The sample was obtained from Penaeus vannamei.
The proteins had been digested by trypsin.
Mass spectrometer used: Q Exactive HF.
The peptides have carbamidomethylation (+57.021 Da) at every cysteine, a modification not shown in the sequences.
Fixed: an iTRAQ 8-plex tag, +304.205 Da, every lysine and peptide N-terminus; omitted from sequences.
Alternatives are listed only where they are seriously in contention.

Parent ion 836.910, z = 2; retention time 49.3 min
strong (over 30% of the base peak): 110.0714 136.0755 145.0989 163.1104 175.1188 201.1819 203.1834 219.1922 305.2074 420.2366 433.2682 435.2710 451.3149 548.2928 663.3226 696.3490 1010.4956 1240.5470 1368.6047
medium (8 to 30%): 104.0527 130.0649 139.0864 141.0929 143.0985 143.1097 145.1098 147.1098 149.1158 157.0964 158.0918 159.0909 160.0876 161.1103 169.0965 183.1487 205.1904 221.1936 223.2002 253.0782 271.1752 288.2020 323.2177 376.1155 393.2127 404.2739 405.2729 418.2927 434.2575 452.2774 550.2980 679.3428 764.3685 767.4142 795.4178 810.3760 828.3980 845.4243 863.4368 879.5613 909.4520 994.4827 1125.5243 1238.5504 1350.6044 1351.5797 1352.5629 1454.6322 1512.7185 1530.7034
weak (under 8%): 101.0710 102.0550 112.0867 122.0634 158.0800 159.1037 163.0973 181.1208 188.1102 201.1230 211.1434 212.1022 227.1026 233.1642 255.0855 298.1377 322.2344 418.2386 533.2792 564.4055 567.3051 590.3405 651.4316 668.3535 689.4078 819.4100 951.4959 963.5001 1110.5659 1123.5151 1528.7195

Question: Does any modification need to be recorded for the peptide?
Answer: Yes, as follows: deamidation on Q7.

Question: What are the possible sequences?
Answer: {"QDDTVMQ[Deamidated]DFLR": "99%"}

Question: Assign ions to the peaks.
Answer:
m/z 175.12: y1
m/z 288.20: y2
m/z 435.27: y3
m/z 550.30: y4
m/z 679.34: y5
m/z 810.38: y6
m/z 909.45: y7
m/z 1010.50: y8
m/z 1125.52: y9
m/z 1240.55: y10
m/z 433.27: b1
m/z 548.29: b2
m/z 663.32: b3
m/z 764.37: b4
m/z 863.44: b5
m/z 994.48: b6
m/z 1123.52: b7
m/z 1238.55: b8
m/z 158.09: y1-NH3
m/z 271.18: y2-NH3
m/z 418.24: y3-NH3
m/z 533.28: y4-NH3
m/z 845.42: b5-H2O
m/z 1368.60: b9-NH3
m/z 405.27: a1
m/z 828.40: prec-NH3^2
m/z 376.12: internal-MQ[Deamidated]D
m/z 101.07: imm(Q)
m/z 104.05: imm(M)
m/z 112.09: imm(R-NH3)

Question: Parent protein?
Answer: Prophenoloxidase 2 (A5JSX2), residues 285 to 295 (not unique: other genes encoding it, 2).

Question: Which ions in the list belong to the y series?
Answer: y1, y2, y3, y4, y5, y6, y7, y8, y9 and y10.

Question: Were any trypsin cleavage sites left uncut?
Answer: Count: 0.